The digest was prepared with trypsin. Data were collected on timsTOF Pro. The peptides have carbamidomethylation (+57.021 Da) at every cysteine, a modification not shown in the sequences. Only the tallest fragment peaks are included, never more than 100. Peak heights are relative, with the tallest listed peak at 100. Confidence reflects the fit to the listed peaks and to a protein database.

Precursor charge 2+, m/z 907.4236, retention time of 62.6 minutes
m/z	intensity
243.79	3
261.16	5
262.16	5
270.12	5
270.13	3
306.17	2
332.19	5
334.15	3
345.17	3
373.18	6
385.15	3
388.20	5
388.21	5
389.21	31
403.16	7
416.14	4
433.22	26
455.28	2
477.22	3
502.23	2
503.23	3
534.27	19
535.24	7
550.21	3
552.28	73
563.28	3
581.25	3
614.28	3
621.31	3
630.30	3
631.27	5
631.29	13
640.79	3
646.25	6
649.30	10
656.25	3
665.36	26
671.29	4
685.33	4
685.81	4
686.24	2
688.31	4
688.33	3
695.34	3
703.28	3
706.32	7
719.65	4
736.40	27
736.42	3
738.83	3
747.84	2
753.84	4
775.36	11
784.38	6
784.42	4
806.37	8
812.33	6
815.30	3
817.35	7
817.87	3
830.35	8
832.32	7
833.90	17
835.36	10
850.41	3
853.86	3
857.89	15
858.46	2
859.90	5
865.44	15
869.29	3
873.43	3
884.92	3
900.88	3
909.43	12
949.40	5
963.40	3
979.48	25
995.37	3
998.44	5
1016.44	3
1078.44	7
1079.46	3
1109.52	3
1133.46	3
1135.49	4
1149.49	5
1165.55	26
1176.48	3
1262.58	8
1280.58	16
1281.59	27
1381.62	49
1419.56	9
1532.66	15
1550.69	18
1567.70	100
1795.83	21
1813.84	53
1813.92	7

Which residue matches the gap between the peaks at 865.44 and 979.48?
The difference is 114.04, which corresponds to asparagine (N), residue mass 114.04.

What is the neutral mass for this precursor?
First m/z − 1.00728, then × 2: 1812.833 Da.

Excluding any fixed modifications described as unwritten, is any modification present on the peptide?
None to report.

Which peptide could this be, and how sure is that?
VFWTDGENEAIYGANK (0.99)

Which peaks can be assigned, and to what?
261.16 = y2 | 332.19 = y3 | 334.15 = internal FW | 385.15 = internal WTD-H2O | 389.21 = y4 | 403.16 = internal WTD | 416.14 = internal DGEN | 433.22 = b3 | 534.27 = b4 | 535.24 = y5-NH3 | 552.28 = y5 | 631.29 = b5-H2O | 640.79 = y12++ | 649.30 = b5 | 665.36 = y6 | 688.31 = b6-H2O | 706.32 = b6 | 736.40 = y7 | 775.36 = y14-H2O++ | 817.35 = b7-H2O | 835.36 = b7 | 857.89 = y15++ | 865.44 = y8 | 949.40 = b8 | 979.48 = y9 | 1078.44 = b9 | 1149.49 = b10 | 1165.55 = y11 | 1262.58 = b11 | 1280.58 = y12 | 1381.62 = y13 | 1550.69 = y14-NH3 | 1567.70 = y14 | 1813.84 = precursor

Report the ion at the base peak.
m/z: 1567.70 | Ion: y14 | Description: the last 14 residues (WTDGENEAIYGANK), charge 1+